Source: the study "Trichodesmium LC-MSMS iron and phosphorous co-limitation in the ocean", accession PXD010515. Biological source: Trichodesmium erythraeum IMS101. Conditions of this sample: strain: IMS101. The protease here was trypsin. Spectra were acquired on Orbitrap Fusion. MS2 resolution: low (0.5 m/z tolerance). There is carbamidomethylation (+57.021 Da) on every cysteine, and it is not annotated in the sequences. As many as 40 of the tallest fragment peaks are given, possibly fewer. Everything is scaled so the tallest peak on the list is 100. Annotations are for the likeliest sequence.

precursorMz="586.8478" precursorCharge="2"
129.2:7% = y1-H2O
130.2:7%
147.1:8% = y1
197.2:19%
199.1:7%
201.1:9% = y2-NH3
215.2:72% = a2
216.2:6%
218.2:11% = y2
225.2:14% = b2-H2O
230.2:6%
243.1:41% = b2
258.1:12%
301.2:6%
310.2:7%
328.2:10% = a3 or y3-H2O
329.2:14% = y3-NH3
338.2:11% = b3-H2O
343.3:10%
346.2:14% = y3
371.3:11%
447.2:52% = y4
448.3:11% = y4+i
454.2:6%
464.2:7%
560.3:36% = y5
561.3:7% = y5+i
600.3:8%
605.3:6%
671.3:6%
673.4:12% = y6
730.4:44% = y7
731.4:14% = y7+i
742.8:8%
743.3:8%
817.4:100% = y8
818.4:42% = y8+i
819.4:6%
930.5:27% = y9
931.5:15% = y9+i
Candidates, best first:
- ELISGLITQAK (confident)
Mods: none
Calculated monoisotopic mass: 1171.6812 Da
Taxon: Trichodesmium erythraeum
Neutral mass: 1171.681 Da
Stretches of unproven order: E1-L2